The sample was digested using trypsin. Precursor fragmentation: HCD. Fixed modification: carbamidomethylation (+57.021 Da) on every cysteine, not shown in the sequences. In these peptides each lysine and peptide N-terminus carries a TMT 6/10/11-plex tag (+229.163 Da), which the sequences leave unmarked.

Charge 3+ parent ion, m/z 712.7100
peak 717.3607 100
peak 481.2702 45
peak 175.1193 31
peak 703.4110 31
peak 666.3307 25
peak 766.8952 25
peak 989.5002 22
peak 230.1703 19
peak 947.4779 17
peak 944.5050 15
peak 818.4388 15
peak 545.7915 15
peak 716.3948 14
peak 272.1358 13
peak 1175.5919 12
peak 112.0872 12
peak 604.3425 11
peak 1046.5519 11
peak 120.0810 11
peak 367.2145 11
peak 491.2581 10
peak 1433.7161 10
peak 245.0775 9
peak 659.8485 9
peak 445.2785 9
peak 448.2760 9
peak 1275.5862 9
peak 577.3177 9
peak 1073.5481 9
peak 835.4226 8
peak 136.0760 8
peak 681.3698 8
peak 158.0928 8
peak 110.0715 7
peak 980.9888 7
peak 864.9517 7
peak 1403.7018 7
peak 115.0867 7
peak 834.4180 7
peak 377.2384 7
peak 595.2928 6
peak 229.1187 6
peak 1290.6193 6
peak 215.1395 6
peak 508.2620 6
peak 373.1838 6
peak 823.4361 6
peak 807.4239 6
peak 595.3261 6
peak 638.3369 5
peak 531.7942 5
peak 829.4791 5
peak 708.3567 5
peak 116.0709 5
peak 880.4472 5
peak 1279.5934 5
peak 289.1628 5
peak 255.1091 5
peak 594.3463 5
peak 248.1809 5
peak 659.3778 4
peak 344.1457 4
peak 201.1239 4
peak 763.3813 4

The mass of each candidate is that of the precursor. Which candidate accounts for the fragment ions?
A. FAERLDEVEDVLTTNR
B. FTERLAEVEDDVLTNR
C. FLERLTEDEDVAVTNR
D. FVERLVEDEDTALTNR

A fits best.

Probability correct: 99%
Annotated peaks: b10++ = 717.36 | b6++ = 481.27 | y1+ = 175.12 | y6+ = 703.41 | b11++ = 766.90 | tag ion = 230.17 | y8+ = 947.48 | b6-NH3+ = 944.51 | y7+ = 818.44 | b7++ = 545.79 | b4-NH3+ = 716.39 | y2-NH3+ = 272.14 | y10+ = 1175.59 | immonium R-NH3 = 112.09 | y5+ = 604.34 | y9+ = 1046.55 | immonium F = 120.08 | b4++ = 367.21 | y4+ = 491.26 | b10+ = 1433.72 | internal-DE = 245.08 | b9++ = 659.85 | b2+ = 448.28 | b3+ = 577.32 | b7-NH3+ = 1073.55 | y1-NH3+ = 158.09 | b13-H2O++ = 864.95 | y12+ = 1403.70 | b1+ = 377.24 | internal-LD = 229.12 | y11+ = 1290.62 | internal-LT = 215.14 | y3-NH3+ = 373.18 | b12++ = 823.44 | b8++ = 595.33 | b5-NH3+ = 829.48 | b10-H2O++ = 708.36 | y15++ = 880.45 | y2+ = 289.16 | internal-DEV = 344.15 | internal-LD-CO = 201.12